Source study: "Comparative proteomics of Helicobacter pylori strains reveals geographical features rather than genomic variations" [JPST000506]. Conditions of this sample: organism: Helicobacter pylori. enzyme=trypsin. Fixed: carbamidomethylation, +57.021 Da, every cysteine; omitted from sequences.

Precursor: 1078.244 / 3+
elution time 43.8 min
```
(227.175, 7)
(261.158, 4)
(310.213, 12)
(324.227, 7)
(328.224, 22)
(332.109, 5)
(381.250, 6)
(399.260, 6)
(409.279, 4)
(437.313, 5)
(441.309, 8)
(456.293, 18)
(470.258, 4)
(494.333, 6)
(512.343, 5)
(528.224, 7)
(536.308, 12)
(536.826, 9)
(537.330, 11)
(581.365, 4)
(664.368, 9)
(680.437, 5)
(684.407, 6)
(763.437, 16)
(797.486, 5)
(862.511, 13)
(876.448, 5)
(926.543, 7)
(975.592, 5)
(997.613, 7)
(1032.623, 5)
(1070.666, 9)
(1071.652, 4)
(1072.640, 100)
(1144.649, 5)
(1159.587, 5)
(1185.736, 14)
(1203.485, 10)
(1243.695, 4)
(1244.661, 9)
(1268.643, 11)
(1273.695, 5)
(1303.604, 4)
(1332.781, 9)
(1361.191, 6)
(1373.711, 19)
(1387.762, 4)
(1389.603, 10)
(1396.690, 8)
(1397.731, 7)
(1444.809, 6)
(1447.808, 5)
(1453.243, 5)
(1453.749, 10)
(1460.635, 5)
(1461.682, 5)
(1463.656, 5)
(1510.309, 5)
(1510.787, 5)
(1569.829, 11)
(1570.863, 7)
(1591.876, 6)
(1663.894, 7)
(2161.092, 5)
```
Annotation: y4 536.308, y5 +Q 664.368, y6 +V 763.437, y7 +V 862.511, y8 +L 975.592, y9 +P 1072.640, y9²⁺ 536.826, y10 +L 1185.736, y11 +F 1332.781, y12 +D 1447.808, y14 +SE 1663.894, y23²⁺ 1361.191, y24²⁺ +A 1396.690, y25²⁺ +L 1453.243, b3 +TLI 328.224, b4 +L 441.309, b5 +A 512.343, b11 1244.661, b12 +E 1373.711, b14 +PV 1569.829, b19 2161.092, b3-H2O 310.213, b5-H2O 494.333, b6-H2O 581.365, b7-H2O 680.437, b13-NH3 1453.749, int(LI) 227.175, int(FL) 261.158, int(LPL) 324.227, int(SED) 332.109, int(PLVV) 409.279, int(PLVVQF) 684.407, y9²⁺ M+1 537.330
Putative peptide: TLILASVCTEREPVSEDFLPLVVQFLEK (prob. 60%); else TIILASVCTEREPVSEDFLPLVVQFLEK (prob. 35%)